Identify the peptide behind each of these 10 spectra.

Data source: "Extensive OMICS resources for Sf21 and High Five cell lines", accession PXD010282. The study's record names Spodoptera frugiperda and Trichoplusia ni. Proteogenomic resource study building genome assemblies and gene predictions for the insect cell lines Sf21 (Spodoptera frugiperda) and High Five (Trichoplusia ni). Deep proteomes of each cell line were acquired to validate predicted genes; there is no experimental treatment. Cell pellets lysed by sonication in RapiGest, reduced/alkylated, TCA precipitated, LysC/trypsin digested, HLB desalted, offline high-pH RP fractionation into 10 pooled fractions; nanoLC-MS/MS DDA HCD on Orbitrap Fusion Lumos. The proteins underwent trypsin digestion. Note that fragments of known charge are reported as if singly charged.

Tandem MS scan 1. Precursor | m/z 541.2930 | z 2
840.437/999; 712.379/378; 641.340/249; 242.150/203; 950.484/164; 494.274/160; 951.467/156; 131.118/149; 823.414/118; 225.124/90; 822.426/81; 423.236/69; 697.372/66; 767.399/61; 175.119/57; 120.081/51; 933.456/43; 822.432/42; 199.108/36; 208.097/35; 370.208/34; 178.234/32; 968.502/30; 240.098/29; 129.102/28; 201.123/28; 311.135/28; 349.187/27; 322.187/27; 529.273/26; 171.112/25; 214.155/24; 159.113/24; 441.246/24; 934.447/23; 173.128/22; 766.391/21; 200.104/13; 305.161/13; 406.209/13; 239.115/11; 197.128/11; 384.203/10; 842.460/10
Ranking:
- LQQAFATFR (confidence 0.99)
Calculated mass: 1080.5716 Da
Cleavages seen: 8 of 8
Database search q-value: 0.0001
Order not fixed by the main ion series: none
Fragment annotation: 120.081 -> Imm-F, 175.119 -> y1, 200.104 -> internal-QA, 214.155 -> a2, 225.124 -> b2-NH3, 242.150 -> b2, 305.161 -> y2-NH3, 322.187 -> y2, 370.208 -> b3, 406.209 -> y3-NH3, 423.236 -> y3, 441.246 -> b4, 494.274 -> y4, 641.340 -> y5, 712.379 -> y6, 822.426 -> y7-H2O, 823.414 -> y7-NH3, 840.437 -> y7, 950.484 -> y8-H2O, 951.467 -> y8-NH3, 968.502 -> y8

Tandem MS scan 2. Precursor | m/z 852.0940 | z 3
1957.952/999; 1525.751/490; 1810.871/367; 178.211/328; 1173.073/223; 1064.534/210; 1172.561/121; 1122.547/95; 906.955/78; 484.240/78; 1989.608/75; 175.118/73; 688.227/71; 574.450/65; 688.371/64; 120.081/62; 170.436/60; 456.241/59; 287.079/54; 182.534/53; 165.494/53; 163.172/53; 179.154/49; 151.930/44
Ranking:
- LPTDGIFAVDAHLDRPWSATTDR (confidence 0.90)
Calculated mass: 2553.2612 Da
Cleavages seen: 7 of 22
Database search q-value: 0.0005
Order not fixed by the main ion series: L1-P2, T3-D4, A8-D10, A11-D22
Fragment annotation: 120.081 -> Imm-F, 175.118 -> y1, 484.240 -> b5, 1064.534 -> y19^2, 1172.561 -> y21^2, 1525.751 -> y13, 1810.871 -> y16, 1957.952 -> y17

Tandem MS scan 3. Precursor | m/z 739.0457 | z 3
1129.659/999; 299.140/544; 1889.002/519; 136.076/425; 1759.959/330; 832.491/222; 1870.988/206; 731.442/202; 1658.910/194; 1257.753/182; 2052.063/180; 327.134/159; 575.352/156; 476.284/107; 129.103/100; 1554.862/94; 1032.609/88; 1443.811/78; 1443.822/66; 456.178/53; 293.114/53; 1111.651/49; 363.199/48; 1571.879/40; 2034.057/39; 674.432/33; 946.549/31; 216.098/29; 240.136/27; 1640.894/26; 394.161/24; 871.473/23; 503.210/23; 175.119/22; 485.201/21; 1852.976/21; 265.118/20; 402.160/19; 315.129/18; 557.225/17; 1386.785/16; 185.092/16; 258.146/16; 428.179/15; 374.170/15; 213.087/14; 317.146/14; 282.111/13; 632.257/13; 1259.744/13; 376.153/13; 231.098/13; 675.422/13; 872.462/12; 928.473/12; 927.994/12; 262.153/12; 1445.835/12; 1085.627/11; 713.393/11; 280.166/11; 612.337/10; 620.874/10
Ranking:
- YYETSQGEKPSLTGVVLTSR (confidence 0.99)
Calculated mass: 2214.1168 Da
Cleavages seen: 16 of 19
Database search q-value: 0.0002
Order not fixed by the main ion series: G7-E8, S11-L12, G14-V15
Fragment annotation: 136.076 -> Imm-Y, 175.119 -> y1, 185.092 -> internal-PS, 213.087 -> internal-ET-H2O, 216.098 -> internal-SQ, 231.098 -> internal-ET, 240.136 -> internal-EK-H2O, 258.146 -> internal-EK, 262.153 -> y2, 265.118 -> internal-YE-CO, 293.114 -> internal-YE, 299.140 -> a2, 315.129 -> internal-QGE, 317.146 -> internal-TSQ, 327.134 -> b2, 363.199 -> y3, 374.170 -> internal-TSQG, 376.153 -> internal-YET-H2O, 394.161 -> internal-YET, 402.160 -> internal-SQGE, 428.179 -> a3, 456.178 -> b3, 476.284 -> y4, 557.225 -> b4, 575.352 -> y5, 620.874 -> y12-NH3^2, 731.442 -> y7, 832.491 -> y8, 871.473 -> y17-H2O^2, 1032.609 -> y10, 1111.651 -> y11-H2O, 1129.659 -> y11, 1257.753 -> y12, 1443.822 -> y14, 1554.862 -> y15-NH3, 1571.879 -> y15, 1640.894 -> y16-H2O, 1658.910 -> y16, 1759.959 -> y17, 1870.988 -> y18-H2O, 1889.002 -> y18, 2034.057 -> y19-H2O, 2052.063 -> y19

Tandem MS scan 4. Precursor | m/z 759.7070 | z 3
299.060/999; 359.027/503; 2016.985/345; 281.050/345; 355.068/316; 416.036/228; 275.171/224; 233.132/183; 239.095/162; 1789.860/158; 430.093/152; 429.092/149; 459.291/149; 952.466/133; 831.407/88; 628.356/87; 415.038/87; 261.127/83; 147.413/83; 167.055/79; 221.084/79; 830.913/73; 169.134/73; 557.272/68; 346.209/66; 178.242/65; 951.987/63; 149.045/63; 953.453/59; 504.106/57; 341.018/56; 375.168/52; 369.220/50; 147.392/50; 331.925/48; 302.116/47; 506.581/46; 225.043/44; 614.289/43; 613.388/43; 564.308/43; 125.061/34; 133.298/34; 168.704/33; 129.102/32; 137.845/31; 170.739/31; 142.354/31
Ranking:
- M(ox)LNLELDEIDSQRDKDQAK (confidence 0.90)
Calculated mass: 2276.0954 Da
Cleavages seen: 5 of 18
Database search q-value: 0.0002
Order not fixed by the main ion series: M1-L2, L6-D16, Q17-K19
Fragment annotation: 129.102 -> y1-H2O, 233.132 -> a2, 261.127 -> b2, 346.209 -> y3, 375.168 -> b3, 830.913 -> y14^2, 1789.860 -> y15, 2016.985 -> y17

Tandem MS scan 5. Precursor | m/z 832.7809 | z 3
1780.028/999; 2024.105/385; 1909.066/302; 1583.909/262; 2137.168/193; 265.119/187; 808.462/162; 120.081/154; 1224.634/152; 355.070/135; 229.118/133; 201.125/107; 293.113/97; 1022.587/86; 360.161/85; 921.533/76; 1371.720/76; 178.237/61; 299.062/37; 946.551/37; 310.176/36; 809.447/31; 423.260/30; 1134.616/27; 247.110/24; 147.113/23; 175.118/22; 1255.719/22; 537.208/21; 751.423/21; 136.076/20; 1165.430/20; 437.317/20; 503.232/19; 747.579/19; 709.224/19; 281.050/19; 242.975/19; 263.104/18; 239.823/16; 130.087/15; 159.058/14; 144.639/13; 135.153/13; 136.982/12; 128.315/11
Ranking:
- DLMLDEPVPLTRPLPQPSPPQR (confidence 0.90)
Calculated mass: 2495.3206 Da
Cleavages seen: 8 of 21
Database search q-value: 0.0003
Order not fixed by the main ion series: D1-L2, P7-V8, P9-T11, R12-Q21
Fragment annotation: 175.118 -> y1, 201.125 -> a2, 229.118 -> b2, 360.161 -> b3, 1134.616 -> y20^2, 1224.634 -> b11, 1583.909 -> y14, 1780.028 -> y16, 1909.066 -> y17, 2024.105 -> y18, 2137.168 -> y19

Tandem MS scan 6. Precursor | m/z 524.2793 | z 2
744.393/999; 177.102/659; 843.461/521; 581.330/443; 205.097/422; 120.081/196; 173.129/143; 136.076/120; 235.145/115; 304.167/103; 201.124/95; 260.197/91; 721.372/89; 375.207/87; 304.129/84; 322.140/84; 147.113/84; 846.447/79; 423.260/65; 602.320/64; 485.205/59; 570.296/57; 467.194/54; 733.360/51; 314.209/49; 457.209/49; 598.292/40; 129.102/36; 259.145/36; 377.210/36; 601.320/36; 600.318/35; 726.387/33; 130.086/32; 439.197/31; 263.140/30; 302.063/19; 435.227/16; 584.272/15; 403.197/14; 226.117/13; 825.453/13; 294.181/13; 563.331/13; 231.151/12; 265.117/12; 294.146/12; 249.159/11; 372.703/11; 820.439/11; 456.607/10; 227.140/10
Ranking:
- GFVYGTYIK (confidence 0.99)
Calculated mass: 1046.5437 Da
Cleavages seen: 6 of 8
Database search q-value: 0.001
Order not fixed by the main ion series: G1-F2, G5-T6
Fragment annotation: 120.081 -> Imm-F, 129.102 -> y1-H2O, 130.086 -> y1-NH3, 136.076 -> Imm-Y, 147.113 -> y1, 177.102 -> a2, 205.097 -> b2, 235.145 -> internal-VY-CO, 260.197 -> y2, 263.140 -> internal-VY, 265.117 -> internal-TY, 304.129 -> internal-YGT-H2O, 304.167 -> b3, 322.140 -> internal-YGT, 372.703 -> y6^2, 423.260 -> y3, 435.227 -> internal-GTYI, 485.205 -> internal-YGTY, 581.330 -> y5, 726.387 -> y6-H2O, 744.393 -> y6, 825.453 -> y7-H2O, 843.461 -> y7

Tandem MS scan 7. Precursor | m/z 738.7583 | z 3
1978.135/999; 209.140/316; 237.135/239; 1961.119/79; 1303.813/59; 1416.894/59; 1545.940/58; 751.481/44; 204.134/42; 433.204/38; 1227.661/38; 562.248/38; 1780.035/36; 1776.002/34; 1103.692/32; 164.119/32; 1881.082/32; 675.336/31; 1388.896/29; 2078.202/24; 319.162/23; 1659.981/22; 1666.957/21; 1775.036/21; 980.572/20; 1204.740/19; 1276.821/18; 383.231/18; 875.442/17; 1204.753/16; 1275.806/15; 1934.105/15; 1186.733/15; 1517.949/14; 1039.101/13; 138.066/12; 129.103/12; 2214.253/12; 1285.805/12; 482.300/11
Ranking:
- HVPTLAVLRPGVVTVIENDGK (confidence 0.99)
Calculated mass: 2213.2532 Da
Cleavages seen: 12 of 20
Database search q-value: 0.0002
Order not fixed by the main ion series: A6-R9, P10-V13, T14-V15, G20-K21
Fragment annotation: 129.103 -> y1-H2O, 204.134 -> y2, 209.140 -> a2, 237.135 -> b2, 319.162 -> y3, 383.231 -> internal-PTLA, 433.204 -> y4, 482.300 -> internal-PTLAV, 562.248 -> y5, 675.336 -> y6, 875.442 -> y8, 980.572 -> y19-H2O^2, 1039.101 -> y20^2, 1227.661 -> y12, 1666.957 -> y16, 1780.035 -> y17, 1881.082 -> y18, 1961.119 -> y19-NH3, 1978.135 -> y19, 2214.253 -> p

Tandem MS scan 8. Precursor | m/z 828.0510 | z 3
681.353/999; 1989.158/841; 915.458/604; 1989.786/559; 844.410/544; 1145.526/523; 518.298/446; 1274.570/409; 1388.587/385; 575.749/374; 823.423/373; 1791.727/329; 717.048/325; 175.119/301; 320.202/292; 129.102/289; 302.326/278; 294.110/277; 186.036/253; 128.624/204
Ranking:
- SGKPAPEVGEAANEDDAYYTIER (confidence 0.90)
Calculated mass: 2481.1296 Da
Cleavages seen: 9 of 22
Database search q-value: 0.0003
Order not fixed by the main ion series: S1-G9, E10-A12, T20-E22
Fragment annotation: 175.119 -> y1, 518.298 -> y4, 681.353 -> y5, 823.423 -> b9, 844.410 -> y6, 915.458 -> y7, 1145.526 -> y9, 1274.570 -> y10, 1388.587 -> y11

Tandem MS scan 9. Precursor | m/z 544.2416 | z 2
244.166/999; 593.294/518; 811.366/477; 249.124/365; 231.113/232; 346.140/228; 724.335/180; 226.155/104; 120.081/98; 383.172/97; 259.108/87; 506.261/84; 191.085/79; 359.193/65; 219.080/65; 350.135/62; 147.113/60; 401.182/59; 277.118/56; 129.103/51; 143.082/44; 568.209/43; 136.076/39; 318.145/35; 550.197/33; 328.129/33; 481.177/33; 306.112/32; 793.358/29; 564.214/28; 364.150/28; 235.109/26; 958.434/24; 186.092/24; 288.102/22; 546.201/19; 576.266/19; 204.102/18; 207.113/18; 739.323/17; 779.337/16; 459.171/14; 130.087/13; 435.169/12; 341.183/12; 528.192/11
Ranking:
- EFSMSFDPK (confidence 0.99)
Calculated mass: 1086.4692 Da
Cleavages seen: 8 of 8
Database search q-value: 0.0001
Order not fixed by the main ion series: none
Fragment annotation: 120.081 -> Imm-F, 129.103 -> y1-H2O, 130.087 -> y1-NH3, 147.113 -> y1, 191.085 -> internal-SM-CO, 207.113 -> internal-FS-CO, 219.080 -> internal-SM, 226.155 -> y2-H2O, 235.109 -> internal-FS, 244.166 -> y2, 249.124 -> a2, 259.108 -> b2-H2O, 277.118 -> b2, 288.102 -> internal-SMS-H2O, 306.112 -> internal-SMS, 341.183 -> y3-H2O, 346.140 -> b3-H2O, 350.135 -> internal-SFD, 359.193 -> y3, 364.150 -> b3, 481.177 -> internal-MSFD, 506.261 -> y4, 564.214 -> b5-H2O, 576.266 -> y5-NH3, 593.294 -> y5, 724.335 -> y6, 793.358 -> y7-H2O, 811.366 -> y7, 958.434 -> y8

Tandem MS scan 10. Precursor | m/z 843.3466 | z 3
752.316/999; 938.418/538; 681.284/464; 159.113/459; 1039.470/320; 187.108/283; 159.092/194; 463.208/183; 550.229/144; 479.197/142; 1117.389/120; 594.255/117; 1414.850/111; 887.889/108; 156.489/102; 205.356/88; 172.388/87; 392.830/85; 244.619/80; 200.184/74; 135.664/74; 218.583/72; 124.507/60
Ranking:
- SVEC(cam)YDPEHDAWTSVASMGC(cam)AR (confidence 0.90)
Calculated mass: 2527.0202 Da
Cleavages seen: 8 of 21
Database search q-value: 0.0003
Order not fixed by the main ion series: S1-V2, E3-D6, P7-W12, S14-V15, G19-R22
Fragment annotation: 159.092 -> Imm-W, 159.113 -> a2, 187.108 -> b2, 463.208 -> y4, 550.229 -> internal-PEHDA, 594.255 -> y5, 681.284 -> y6, 752.316 -> y7, 887.889 -> y16^2, 938.418 -> y9, 1039.470 -> y10